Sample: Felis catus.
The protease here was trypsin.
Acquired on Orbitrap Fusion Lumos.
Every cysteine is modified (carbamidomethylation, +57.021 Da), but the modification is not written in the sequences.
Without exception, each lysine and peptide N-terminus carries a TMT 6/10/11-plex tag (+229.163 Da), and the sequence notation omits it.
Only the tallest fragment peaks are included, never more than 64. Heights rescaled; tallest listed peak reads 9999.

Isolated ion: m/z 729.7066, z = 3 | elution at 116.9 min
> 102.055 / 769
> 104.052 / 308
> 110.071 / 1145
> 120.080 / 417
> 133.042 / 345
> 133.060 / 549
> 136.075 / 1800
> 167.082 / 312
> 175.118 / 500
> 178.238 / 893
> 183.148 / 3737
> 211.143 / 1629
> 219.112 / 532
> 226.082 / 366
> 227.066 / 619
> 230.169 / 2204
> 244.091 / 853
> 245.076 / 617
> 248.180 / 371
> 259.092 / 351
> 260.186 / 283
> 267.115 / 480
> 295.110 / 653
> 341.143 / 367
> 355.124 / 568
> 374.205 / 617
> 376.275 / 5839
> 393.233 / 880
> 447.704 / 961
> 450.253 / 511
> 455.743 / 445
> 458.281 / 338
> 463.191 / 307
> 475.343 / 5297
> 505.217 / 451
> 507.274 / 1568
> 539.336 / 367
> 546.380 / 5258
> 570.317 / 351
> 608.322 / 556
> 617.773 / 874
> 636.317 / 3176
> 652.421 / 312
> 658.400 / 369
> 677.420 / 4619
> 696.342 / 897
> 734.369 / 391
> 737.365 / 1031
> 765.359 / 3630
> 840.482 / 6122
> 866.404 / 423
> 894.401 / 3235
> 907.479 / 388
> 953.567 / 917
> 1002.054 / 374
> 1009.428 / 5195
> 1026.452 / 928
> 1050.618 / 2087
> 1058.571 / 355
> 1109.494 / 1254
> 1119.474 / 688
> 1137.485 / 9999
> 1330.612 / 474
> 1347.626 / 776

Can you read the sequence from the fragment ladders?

Neutral precursor mass: 2186.098 Da, from m/z 729.7066 at charge 3+.

y series | from C-terminus | start H2O + H+ (19.018):
y1 376.275: +357.257 = K(+229.16)
y2 475.343: +99.068 = V
y3 546.380: +71.037 = A
y4 677.420: +131.040 = M
y5 840.482: +163.062 = Y
y6 953.567: +113.085 = L/I
y7 1050.618: +97.051 = P
Remainder from the last y ion to MH+: 1136.49 = a stretch of undetermined residues

b series read N-terminus first; origin at a proton (1.007):
b1 393.233: +392.226 = Y with the terminal +229.16
b2 450.253: +57.020 = G
b3 507.274: +57.021 = G
b4 636.317: +129.043 = E
b5 765.359: +129.042 = E
b6 894.401: +129.042 = E
b7 1009.428: +115.027 = D
b8 1137.485: +128.057 = Q
b10 1347.626: +210.141 = a gap that fits L/I + P (order open)

Match: YGGEEEDQPIYMAVK, calculated mass 2186.097 Da. Caveat: nothing in these steps tells L from I.

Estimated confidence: high
Interpreted peaks:
imm. E: 102.06
imm. M: 104.05
imm. Y: 136.08
int(PI-CO): 183.15
int(PI): 211.14
int(ED-H2O): 227.07
cleaved tag: 230.17
int(DQ): 244.09
int(ED): 245.08
int(EE): 259.09
int(YM-CO): 267.12
int(YM): 295.11
int(DQP): 341.14
int(PIY): 374.21
y1: 376.28
b1: 393.23
b2: 450.25
y2: 475.34
b3: 507.27
y3: 546.38
a4: 608.32
b4: 636.32
y4: 677.42
a5: 737.37
b5: 765.36
y5: 840.48
a6: 866.40
b6: 894.40
y6: 953.57
b7: 1009.43
y7: 1050.62
a8: 1109.49
b8-H2O: 1119.47
b8: 1137.49
b10: 1347.63